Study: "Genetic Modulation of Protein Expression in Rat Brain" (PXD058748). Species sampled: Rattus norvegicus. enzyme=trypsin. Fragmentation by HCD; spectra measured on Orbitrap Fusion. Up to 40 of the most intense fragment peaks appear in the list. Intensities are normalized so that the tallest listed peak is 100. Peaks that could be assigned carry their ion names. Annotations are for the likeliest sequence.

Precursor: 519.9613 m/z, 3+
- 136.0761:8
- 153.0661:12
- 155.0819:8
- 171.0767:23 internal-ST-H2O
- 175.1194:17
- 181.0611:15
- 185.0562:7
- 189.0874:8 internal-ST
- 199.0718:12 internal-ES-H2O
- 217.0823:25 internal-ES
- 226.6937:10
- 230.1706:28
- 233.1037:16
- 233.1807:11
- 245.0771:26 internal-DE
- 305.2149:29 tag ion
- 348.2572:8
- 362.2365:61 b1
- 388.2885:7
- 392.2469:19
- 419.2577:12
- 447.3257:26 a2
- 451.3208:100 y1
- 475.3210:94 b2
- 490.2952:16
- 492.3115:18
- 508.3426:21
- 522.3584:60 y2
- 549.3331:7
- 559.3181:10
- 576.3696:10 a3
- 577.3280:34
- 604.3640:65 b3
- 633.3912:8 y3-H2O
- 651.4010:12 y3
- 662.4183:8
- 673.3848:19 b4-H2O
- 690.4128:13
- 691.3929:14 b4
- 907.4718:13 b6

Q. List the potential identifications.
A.
  [TMTpro]-GIESTDEAK[TMTpro] (99%)

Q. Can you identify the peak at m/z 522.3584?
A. Assignment for m/z 522.3584: y2, i.e. the last 2 residues (AK), charge 1+.

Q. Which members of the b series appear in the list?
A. b1, b2, b3, b4 and b6.

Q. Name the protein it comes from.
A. Conserved oligomeric Golgi complex subunit 4 (Cog4, A6IZ72), residues 533 to 541.